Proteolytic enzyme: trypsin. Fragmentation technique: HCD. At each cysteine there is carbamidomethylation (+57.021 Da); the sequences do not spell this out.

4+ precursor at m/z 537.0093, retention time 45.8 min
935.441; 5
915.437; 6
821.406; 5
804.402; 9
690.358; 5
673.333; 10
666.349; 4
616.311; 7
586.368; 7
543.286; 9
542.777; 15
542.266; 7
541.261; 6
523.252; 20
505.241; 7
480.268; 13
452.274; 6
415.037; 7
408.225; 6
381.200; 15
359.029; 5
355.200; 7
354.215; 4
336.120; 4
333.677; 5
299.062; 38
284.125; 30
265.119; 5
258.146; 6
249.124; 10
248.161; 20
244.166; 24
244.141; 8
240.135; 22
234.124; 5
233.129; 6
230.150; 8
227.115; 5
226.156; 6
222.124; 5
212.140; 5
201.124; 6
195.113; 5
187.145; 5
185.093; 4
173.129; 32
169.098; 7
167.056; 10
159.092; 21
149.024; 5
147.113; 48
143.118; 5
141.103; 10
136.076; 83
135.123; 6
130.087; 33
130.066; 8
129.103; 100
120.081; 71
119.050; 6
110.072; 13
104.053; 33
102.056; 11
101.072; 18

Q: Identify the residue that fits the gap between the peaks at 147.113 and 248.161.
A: The residue matching the gap of 101.048 is threonine (T), residue mass 101.048.

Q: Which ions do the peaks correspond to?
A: 101.072: immonium Q; 102.056: a1; 104.053: immonium M; 120.081: immonium F; 129.103: y1-18; 130.087: y1-17; 136.076: immonium Y; 147.113: y1; 169.098: b3-18^2+; 226.156: internal KP; 230.150: a2; 240.135: b2-18; 248.161: y2; 258.146: b2; 265.119: internal YT; 284.125: internal PAD; 355.200: b3; 408.225: b4-18; 523.252: b5-18; 541.261: b5; 542.266: y4; 542.777: y9^2+; 616.311: y10^2+; 673.333: y11^2+; 935.441: y16-18^2+

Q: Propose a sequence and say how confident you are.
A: EKPADMQNFGLRTDMYTK
How sure: very strong

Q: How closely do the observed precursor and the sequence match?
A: The computed m/z is 537.0080; the error is therefore +2.3 ppm.